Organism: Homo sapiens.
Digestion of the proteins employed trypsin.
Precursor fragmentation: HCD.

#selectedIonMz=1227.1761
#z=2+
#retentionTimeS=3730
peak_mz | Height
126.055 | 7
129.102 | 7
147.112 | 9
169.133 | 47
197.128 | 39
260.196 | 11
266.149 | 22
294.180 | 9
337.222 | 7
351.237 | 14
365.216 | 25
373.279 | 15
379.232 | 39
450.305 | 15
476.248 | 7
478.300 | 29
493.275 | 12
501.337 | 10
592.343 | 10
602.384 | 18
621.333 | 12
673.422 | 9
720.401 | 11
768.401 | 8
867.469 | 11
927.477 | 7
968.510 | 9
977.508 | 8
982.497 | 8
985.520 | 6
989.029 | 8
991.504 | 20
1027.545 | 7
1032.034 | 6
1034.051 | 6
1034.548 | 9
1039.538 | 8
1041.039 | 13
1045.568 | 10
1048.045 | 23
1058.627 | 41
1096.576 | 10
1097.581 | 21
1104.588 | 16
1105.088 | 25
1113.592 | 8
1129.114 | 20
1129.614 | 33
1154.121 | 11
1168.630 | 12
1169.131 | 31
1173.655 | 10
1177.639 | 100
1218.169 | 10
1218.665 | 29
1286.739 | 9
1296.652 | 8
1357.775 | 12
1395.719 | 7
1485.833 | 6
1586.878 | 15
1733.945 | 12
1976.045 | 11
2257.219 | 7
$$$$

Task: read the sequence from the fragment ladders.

A neutral mass of 2452.338 Da follows from the precursor at m/z 1227.1761 with charge 2+.

Here is the y series, read from the C-terminus and starting from water plus a proton (19.018):
y1 147.112: +128.094 = K
y2 260.196: +113.084 = L/I
y3 373.279: +113.083 = L/I
y4 501.337: +128.058 = Q
y5 602.384: +101.047 = T
y6 673.422: +71.038 = A
y(n) 1058.627: +385.205 = an open gap
y(n) 1173.655: +115.028 = D
y(n) 1286.739: +113.084 = L/I
y(n) 1357.775: +71.036 = A
y(n) 1485.833: +128.058 = Q
y(n) 1586.878: +101.045 = T
y(n) 1733.945: +147.067 = F
y(n) 1976.045: +242.100 = perhaps N + Q (order unknown)
y(n) 2257.219: +281.174 = an open gap
Going from the last y ion to the whole peptide (MH+): 196.13 = perhaps P + V (order unknown)

In the b series, reading runs from the N-terminus and begins at a proton (1.007):
b2 197.128: +196.121 = perhaps P + V (order unknown)
b3 294.180: +97.052 = P
b4 365.216: +71.036 = A
b5 478.300: +113.084 = L/I
b6 592.343: +114.043 = N
b7 720.401: +128.058 = Q
b8 867.469: +147.068 = F
b9 968.510: +101.041 = T
b10 1096.576: +128.066 = Q
b(n) 1395.719: +299.143 = an open gap

Sequence with mass gaps: <196.121>PALNQFTQALD<385.205>ATQLLK. Any L could be I.

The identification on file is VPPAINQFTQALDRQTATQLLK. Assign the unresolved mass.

196.121: VP, 196.121 by calculation
385.205: RQT, 385.207 by calculation
Whole peptide: calculated 2452.344 Da, measured 2452.338.

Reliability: 99%
Peaks accounted for: y1 147.112 | y2 260.196 | y3 373.279 | y4 501.337 | y5 602.384 | y6 673.422 | y9 1058.627 | y10 1173.655 | y11 1286.739 | y12 1357.775 | y13 1485.833 | y14 1586.878 | y15 1733.945 | y17 1976.045 | y20 2257.219 | y20++ 1129.114 | y21++ 1177.639 | b2 197.128 | b3 294.180 | b4 365.216 | b5 478.300 | b6 592.343 | b7 720.401 | b8 867.469 | b9 968.510 | b10 1096.576 | b13 1395.719 | b19++ 1041.039 | b20++ 1097.581 | b21++ 1154.121 | y1-H2O 129.102 | y21-H2O++ 1168.630 | y21-NH3++ 1169.131 | b19-H2O++ 1032.034 | a2 169.133 | a4 337.222 | a5 450.305 | prec-H2O++ 1218.169 | prec-NH3++ 1218.665 | int PPA 266.149 | int PPAI 379.232 | int PPAIN 493.275 | int PPAINQ 621.333 | y20++ iso1 1129.614